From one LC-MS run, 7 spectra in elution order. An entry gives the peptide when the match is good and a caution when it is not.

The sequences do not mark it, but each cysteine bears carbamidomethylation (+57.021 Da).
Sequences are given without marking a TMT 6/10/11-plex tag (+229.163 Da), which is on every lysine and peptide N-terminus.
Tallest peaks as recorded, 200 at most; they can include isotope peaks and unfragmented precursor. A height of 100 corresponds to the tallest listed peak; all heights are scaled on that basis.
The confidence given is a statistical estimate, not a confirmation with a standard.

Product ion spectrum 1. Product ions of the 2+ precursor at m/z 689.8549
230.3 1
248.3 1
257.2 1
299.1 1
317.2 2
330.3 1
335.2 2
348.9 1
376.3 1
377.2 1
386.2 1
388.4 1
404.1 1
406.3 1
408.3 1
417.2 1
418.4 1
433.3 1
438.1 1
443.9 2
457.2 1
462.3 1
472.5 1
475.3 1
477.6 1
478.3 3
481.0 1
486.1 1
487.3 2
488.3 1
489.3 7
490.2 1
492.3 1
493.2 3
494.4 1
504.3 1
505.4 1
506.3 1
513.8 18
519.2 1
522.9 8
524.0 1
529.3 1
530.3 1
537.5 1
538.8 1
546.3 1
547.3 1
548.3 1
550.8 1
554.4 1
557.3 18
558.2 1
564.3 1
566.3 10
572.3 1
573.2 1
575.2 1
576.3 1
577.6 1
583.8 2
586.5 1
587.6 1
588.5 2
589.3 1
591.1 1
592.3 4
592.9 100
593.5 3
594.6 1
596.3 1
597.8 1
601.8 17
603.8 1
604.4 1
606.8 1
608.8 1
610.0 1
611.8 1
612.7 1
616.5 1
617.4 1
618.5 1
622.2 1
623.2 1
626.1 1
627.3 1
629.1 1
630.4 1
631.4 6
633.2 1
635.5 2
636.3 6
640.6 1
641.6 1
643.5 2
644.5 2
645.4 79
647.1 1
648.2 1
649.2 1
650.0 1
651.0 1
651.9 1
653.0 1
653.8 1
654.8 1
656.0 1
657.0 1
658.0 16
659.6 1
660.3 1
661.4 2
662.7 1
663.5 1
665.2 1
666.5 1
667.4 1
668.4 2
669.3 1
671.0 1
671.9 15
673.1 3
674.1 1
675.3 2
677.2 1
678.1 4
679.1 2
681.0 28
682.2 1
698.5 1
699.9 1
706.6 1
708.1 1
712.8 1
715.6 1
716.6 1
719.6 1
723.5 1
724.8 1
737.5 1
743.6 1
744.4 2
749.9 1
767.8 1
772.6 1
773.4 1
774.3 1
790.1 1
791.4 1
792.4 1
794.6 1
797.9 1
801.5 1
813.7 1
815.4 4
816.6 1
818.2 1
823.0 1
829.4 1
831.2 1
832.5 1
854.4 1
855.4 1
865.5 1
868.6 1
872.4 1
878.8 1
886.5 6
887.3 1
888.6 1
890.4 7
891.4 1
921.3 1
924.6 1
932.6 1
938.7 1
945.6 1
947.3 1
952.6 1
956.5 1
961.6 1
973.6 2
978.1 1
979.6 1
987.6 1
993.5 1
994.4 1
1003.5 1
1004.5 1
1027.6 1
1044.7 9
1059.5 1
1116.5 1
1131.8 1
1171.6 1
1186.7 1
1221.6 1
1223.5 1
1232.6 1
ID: STAPSAAASASASA
Certainty: 0.90
Fragment ions: 489.3 [b3]; 490.2 [b3 isotope]; 493.2 [y6]; 494.4 [y6 isotope]; 645.4 [a5]; 681.0 [parent-H2O++]; 815.4 [b7]; 816.6 [b7 isotope]; 886.5 [b8]; 890.4 [y11]; 891.4 [y11 isotope]; 1044.7 [b10]

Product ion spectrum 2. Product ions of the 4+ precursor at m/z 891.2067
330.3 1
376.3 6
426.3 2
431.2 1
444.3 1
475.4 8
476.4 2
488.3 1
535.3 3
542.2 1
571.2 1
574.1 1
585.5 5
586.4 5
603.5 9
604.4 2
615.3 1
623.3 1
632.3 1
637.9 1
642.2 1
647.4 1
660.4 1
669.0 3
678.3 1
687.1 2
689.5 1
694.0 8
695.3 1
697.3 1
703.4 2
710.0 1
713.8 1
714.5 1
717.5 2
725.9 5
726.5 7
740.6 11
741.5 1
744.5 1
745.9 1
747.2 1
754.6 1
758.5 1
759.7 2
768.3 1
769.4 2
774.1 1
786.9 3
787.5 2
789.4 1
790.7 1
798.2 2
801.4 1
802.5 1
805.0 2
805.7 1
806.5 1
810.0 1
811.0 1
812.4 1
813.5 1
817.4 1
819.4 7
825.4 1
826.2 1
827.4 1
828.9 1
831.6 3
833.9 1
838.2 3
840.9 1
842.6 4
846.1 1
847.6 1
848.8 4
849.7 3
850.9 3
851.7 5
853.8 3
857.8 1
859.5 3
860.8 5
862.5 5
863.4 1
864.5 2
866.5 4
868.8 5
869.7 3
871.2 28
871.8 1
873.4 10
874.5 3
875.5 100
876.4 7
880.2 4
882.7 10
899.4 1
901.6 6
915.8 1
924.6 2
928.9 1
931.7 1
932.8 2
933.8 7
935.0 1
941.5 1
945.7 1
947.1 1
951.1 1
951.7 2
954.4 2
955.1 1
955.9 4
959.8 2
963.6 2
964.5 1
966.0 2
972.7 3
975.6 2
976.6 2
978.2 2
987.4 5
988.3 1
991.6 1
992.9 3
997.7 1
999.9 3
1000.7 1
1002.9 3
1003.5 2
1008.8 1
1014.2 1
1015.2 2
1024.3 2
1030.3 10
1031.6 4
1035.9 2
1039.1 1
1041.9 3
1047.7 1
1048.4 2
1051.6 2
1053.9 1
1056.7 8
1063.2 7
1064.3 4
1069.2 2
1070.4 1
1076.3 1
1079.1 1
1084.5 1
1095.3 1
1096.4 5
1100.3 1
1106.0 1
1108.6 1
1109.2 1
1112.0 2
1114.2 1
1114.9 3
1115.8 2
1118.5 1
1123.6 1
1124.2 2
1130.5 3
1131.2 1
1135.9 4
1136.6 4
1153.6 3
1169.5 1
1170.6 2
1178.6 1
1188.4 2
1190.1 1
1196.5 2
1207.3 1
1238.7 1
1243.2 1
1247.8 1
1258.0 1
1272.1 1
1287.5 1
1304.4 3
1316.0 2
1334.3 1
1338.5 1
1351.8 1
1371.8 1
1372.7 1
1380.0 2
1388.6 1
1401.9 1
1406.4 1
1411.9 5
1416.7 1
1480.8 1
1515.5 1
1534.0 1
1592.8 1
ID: QSEEQM[Oxidation]KN[Deamidated]SVQTPVENSTNSQHQVK
Certainty: 0.80
Close rivals: QSEEQ[Deamidated]M[Oxidation]KNSVQTPVENSTNSQHQVK (confidence 0.15); Q[Deamidated]SEEQM[Oxidation]KNSVQTPVENSTNSQHQVK (confidence 0.05)
The fragments leave the site open.
Fragment ions (first sequence): 376.3 [y1]; 475.4 [y2]; 476.4 [y2 isotope]; 585.5 [y3-H2O]; 603.5 [y3]; 604.4 [y3 isotope]; 703.4 [b4]; 740.6 [y4]; 741.5 [y4 isotope]; 831.6 [b5]; 868.8 [y5]; 869.7 [y5 isotope]; 882.7 [b11++]; 963.6 [y15++]; 1030.3 [b23+++]; 1031.6 [b14++]; 1056.7 [y17++]; 1304.4 [b19++]; 1411.9 [b21++]

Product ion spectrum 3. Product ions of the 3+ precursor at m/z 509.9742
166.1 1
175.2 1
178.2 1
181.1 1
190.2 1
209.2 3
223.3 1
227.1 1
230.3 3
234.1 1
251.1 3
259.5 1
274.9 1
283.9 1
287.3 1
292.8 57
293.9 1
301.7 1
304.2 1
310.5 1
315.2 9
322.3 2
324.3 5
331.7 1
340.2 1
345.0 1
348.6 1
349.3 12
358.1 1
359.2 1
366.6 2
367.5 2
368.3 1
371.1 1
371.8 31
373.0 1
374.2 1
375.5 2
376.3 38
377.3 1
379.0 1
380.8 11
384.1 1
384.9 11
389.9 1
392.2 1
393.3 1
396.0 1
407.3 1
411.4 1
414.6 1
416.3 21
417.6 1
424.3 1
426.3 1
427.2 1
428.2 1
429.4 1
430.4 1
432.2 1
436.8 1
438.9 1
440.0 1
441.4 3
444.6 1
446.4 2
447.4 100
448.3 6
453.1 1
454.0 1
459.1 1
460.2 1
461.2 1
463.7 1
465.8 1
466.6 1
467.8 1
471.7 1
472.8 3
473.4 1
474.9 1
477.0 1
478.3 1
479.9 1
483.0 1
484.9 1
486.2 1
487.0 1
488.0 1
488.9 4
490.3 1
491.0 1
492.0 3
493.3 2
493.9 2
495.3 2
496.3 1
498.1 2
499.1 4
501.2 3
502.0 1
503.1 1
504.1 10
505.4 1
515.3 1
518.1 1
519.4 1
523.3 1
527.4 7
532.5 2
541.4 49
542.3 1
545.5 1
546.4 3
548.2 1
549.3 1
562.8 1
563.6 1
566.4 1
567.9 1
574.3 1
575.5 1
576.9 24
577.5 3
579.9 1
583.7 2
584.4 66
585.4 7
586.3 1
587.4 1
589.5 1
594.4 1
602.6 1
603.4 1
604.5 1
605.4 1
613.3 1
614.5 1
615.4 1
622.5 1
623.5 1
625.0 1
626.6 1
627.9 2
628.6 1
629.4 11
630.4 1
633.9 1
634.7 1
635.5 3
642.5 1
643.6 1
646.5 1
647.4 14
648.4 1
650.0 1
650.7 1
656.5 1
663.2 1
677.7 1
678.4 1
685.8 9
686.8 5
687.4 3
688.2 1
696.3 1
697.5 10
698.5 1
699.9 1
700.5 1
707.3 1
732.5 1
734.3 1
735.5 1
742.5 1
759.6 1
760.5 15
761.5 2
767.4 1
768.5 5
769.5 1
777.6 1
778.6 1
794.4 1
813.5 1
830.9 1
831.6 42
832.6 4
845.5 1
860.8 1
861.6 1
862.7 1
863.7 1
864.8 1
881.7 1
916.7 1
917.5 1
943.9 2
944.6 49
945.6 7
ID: GCVTIAIHAK
Certainty: 0.99
Fragment ions: 292.8 [y3++]; 349.3 [y4++]; 371.8 [b5-H2O++]; 376.3 [y1]; 377.3 [y1 isotope]; 380.8 [b5++]; 384.9 [y5++]; 416.3 [b6++]; 441.4 [y6++]; 447.4 [y2]; 448.3 [y2 isotope]; 472.8 [b7++]; 492.0 [y7++]; 504.1 [parent-H2O+++]; 541.4 [y8++ or b8++]; 546.4 [b3]; 576.9 [b9++]; 584.4 [y3]; 585.4 [y3 isotope]; 629.4 [b4-H2O]; 630.4 [b4-H2O isotope]; 647.4 [b4]; 648.4 [b4 isotope]; 697.5 [y4]; 698.5 [y4 isotope]; 760.5 [b5]; 761.5 [b5 isotope]; 768.5 [y5]; 769.5 [y5 isotope]; 831.6 [b6]; 832.6 [b6 isotope]; 944.6 [b7]; 945.6 [b7 isotope]

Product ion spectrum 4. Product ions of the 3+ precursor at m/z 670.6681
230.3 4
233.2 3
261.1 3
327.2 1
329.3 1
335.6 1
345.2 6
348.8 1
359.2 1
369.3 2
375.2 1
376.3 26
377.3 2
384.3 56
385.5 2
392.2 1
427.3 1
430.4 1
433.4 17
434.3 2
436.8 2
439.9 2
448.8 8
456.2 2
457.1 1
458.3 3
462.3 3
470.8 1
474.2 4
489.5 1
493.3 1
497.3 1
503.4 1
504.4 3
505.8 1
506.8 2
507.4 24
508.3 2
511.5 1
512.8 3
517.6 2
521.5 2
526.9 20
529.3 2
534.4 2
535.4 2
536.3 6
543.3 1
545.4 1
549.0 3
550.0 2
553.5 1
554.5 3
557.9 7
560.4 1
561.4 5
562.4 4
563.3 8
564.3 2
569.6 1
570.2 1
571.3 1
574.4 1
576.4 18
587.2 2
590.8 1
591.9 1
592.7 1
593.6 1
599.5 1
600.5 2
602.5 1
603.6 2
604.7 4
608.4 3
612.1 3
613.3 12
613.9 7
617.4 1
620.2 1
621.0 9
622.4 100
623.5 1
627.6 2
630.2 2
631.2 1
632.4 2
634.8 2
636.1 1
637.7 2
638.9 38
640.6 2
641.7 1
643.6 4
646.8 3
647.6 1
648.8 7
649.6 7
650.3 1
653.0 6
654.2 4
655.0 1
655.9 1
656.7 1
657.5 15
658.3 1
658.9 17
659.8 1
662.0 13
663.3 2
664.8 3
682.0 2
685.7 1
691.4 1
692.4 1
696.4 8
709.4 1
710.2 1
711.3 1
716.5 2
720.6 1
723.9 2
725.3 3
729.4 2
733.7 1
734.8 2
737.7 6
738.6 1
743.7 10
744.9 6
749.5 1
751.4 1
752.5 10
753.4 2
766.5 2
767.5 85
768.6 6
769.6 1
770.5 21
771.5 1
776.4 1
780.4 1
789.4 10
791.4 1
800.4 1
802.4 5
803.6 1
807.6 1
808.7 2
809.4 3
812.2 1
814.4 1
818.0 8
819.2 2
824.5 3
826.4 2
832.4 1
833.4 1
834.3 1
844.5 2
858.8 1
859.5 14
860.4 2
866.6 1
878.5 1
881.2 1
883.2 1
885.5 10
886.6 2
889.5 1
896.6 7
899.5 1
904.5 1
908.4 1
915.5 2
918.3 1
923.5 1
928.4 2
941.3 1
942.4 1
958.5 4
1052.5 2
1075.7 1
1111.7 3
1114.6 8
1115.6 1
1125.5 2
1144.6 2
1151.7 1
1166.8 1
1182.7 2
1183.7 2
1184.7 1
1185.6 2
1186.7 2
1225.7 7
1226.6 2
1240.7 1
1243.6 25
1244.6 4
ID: DPSQIDNN[Deamidated]EPYMK
Certainty: 0.55
Close rivals: DPSQIDN[Deamidated]NEPYMK (confidence 0.40)
The fragments leave the site open.
Fragment ions (first sequence): 345.2 [b1]; 376.3 [y1]; 377.3 [y1 isotope]; 384.3 [y4++]; 448.8 [y5++]; 507.4 [y2]; 508.3 [y2 isotope]; 557.9 [b8++]; 563.3 [y7++]; 613.3 [b9-H2O++]; 621.0 [y8++]; 622.4 [b9++]; 657.5 [b4]; 662.0 [b10-H2O++]; 743.7 [b11-H2O++]; 752.5 [b5-H2O or b11++]; 767.5 [y4]; 768.6 [y4 isotope]; 770.5 [b5]; 771.5 [b5 isotope]; 818.0 [b12++]; 885.5 [b6]; 886.6 [b6 isotope]; 896.6 [y5]; 1114.6 [b8]; 1115.6 [b8 isotope]; 1225.7 [b9-H2O]; 1226.6 [b9-H2O isotope]; 1243.6 [b9]; 1244.6 [b9 isotope]

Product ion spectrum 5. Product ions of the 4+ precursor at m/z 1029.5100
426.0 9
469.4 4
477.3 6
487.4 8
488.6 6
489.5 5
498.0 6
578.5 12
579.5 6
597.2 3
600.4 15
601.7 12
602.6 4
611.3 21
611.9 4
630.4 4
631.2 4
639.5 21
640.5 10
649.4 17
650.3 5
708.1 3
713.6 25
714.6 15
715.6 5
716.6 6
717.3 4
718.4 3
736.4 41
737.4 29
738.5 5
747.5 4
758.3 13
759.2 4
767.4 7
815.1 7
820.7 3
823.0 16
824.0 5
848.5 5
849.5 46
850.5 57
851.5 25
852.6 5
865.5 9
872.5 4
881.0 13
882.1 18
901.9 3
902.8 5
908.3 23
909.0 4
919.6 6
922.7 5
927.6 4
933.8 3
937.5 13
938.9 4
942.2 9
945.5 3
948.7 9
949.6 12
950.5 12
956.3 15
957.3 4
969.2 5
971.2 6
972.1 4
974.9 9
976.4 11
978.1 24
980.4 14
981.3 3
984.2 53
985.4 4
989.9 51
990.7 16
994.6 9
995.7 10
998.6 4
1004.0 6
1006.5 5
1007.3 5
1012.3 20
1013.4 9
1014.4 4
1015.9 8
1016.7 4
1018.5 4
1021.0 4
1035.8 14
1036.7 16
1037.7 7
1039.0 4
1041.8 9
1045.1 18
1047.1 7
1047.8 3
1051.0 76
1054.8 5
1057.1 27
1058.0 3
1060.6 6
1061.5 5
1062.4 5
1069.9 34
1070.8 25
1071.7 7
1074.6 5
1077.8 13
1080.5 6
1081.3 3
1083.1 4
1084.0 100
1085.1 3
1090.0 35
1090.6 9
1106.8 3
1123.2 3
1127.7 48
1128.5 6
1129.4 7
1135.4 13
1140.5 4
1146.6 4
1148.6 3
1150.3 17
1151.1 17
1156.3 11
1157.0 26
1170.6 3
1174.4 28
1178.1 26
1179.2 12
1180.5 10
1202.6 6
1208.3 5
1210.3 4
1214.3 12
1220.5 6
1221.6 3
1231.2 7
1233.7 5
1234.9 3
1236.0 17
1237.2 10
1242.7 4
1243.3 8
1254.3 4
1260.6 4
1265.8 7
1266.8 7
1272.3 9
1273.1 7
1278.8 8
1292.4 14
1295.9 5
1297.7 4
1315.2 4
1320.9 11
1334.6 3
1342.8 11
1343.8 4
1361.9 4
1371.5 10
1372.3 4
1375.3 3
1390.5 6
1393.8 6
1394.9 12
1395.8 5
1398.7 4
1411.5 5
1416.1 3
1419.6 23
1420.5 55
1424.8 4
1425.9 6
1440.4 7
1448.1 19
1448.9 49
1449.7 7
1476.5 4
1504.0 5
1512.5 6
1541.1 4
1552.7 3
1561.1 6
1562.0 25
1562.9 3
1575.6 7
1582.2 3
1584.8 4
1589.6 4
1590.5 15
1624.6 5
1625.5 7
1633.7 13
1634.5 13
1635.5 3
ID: AWLLHSGPEGPGTLDTDDRSEQ[Deamidated]EGSTLSVISATSSAGR
Certainty: 0.85
Close rivals: something unlisted (confidence 0.15)
Fragment ions: 426.0 [b5++]; 477.3 [y5]; 487.4 [b2]; 578.5 [y6]; 600.4 [b3]; 639.5 [b10++]; 649.4 [y7]; 650.3 [y7 isotope]; 713.6 [b4]; 714.6 [b4 isotope]; 736.4 [y8]; 849.5 [y9]; 850.5 [b5]; 851.5 [b5 isotope]; 881.0 [b15++]; 937.5 [b6]; 948.7 [y10]; 989.9 [b26+++]; 994.6 [b7]; 1069.9 [y21++]; 1127.7 [y22++]; 1148.6 [y12]; 1178.1 [y23++]; 1236.0 [y24++]; 1292.4 [y25++]; 1342.8 [y26++]; 1371.5 [y27++]; 1393.8 [y15]; 1419.6 [y28++]; 1448.1 [y29++]

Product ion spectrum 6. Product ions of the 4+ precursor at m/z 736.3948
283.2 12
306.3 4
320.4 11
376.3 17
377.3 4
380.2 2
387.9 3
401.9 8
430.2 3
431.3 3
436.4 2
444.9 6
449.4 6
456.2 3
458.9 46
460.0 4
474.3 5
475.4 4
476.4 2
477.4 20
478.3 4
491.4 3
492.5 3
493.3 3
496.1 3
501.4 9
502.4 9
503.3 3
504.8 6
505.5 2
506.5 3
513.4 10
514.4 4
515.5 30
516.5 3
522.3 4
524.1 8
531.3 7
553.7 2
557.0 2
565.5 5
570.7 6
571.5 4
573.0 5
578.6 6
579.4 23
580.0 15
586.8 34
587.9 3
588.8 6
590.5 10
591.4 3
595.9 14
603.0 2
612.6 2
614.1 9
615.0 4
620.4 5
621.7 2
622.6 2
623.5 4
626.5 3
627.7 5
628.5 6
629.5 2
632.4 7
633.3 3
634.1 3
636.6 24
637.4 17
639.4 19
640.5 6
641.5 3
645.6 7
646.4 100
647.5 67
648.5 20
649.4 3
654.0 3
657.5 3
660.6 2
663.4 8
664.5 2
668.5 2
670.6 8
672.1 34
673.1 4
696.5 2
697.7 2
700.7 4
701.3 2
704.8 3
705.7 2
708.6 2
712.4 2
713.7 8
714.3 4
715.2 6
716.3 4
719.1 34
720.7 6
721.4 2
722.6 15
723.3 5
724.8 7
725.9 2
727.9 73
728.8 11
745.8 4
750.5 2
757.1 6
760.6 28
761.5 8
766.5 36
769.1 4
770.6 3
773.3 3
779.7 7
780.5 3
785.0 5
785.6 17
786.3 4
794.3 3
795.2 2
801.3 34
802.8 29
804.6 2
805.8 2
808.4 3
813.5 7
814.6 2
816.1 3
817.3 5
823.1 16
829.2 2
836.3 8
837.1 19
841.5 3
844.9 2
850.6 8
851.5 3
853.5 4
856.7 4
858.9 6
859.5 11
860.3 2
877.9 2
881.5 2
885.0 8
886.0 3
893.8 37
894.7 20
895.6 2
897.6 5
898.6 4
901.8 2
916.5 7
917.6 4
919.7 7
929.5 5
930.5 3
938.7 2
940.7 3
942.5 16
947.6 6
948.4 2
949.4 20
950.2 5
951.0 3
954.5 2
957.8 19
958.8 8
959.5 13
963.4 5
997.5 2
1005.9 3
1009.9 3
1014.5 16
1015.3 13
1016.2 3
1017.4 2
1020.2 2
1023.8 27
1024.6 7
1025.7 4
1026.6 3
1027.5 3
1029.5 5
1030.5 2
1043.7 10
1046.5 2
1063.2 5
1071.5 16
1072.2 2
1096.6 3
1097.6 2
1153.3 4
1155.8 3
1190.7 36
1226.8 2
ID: SNAHYNLQN[Deamidated]AFNLAEQHLGLTK
Certainty: 0.40
Close rivals: SNAHYNLQNAFN[Deamidated]LAEQHLGLTK (confidence 0.35); SNAHYNLQNAFNLAEQ[Deamidated]HLGLTK (confidence 0.10)
The fragments leave the site open.
Fragment ions (first sequence): 320.4 [b4++]; 376.3 [y1]; 377.3 [y1 isotope]; 401.9 [b5++]; 458.9 [b6++]; 477.4 [y2]; 478.3 [y2 isotope]; 502.4 [b3]; 503.3 [b3 isotope]; 513.4 [y7++]; 515.5 [b7++]; 579.4 [b8++]; 590.5 [y3]; 591.4 [y3 isotope]; 639.4 [b4]; 640.5 [b4 isotope]; 647.5 [y4]; 648.5 [y4 isotope]; 760.6 [y5]; 761.5 [y5 isotope]; 766.5 [b18+++]; 823.1 [b20+++]; 836.3 [y13++]; 859.5 [b13++]; 893.8 [y14++]; 897.6 [y6]; 916.5 [b6]; 917.6 [b6 isotope]; 957.8 [y15++]; 959.5 [b15++]; 1014.5 [y16++ or b16-H2O++]; 1023.8 [b16++]; 1071.5 [y17++]

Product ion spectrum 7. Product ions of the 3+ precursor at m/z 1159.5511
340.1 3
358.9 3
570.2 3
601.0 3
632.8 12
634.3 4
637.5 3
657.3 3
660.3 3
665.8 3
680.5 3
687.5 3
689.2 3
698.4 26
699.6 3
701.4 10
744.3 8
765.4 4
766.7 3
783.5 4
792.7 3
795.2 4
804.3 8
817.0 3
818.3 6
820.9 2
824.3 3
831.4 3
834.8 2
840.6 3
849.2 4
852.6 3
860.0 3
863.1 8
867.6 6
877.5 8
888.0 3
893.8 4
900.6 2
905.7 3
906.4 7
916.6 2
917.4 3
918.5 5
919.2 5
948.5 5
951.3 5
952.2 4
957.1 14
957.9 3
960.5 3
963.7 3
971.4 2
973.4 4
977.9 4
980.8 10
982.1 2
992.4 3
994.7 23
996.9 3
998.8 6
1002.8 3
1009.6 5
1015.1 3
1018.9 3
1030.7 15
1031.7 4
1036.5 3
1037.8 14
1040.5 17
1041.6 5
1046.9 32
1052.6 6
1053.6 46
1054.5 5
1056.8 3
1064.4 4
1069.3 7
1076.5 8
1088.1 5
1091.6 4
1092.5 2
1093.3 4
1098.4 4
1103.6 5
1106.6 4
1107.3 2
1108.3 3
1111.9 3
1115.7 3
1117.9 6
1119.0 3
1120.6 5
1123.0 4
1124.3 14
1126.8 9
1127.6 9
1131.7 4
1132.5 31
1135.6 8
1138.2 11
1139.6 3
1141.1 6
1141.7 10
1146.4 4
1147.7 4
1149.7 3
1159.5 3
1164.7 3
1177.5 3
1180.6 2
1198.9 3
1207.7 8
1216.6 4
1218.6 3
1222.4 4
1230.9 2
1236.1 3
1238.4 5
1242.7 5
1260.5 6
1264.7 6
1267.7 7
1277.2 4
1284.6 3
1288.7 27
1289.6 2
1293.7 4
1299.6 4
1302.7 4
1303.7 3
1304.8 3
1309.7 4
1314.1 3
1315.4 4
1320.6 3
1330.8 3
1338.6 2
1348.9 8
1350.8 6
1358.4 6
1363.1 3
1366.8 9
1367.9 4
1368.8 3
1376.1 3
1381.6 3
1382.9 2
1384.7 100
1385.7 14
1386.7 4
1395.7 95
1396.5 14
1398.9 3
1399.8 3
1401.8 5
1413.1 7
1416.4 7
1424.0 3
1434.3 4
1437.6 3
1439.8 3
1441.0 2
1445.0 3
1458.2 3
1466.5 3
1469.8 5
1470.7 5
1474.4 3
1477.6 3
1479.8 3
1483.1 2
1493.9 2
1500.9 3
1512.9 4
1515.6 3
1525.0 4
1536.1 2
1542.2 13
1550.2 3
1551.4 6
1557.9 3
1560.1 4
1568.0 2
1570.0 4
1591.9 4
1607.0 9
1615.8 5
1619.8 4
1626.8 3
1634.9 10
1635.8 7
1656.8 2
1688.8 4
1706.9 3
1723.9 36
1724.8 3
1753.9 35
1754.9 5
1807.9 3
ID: LYQSAGGM[Oxidation]PGGMPGGFPGGGAPPSGGASSGPTIEEV
Certainty: 0.90
Fragment ions: 632.8 [b11++]; 698.4 [b12++]; 831.4 [y8]; 918.5 [y9]; 1046.9 [b21++]; 1053.6 [b8]; 1054.5 [b8 isotope]; 1103.6 [y12]; 1126.8 [y26-H2O++]; 1132.5 [b9-H2O]; 1207.7 [b10]; 1264.7 [b11]; 1384.7 [y15]; 1385.7 [y15 isotope]; 1395.7 [b12 or b30++]; 1542.2 [b33-H2O++]; 1607.0 [b34-H2O++ or b15]; 1626.8 [y19]; 1723.9 [y20]; 1724.8 [y20 isotope]; 1753.9 [b16]; 1754.9 [b16 isotope]

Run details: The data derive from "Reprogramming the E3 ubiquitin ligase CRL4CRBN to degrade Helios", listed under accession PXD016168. Sample from Homo sapiens. Sample conditions: run type: fraction series; strain: Jurkat; material: cells; health: T-cell acute lymphoblastic leukemia cell line; time: 4 hours; tmt channels: vehicle (DMSO) x3, ALV1 1 µM, ALV2 1 µM; fraction: 12. The proteins were cleaved with trypsin. Instrument: Orbitrap Fusion Lumos; fragmentation: CID. Fragments were measured at unit resolution, so match them within 0.5 m/z.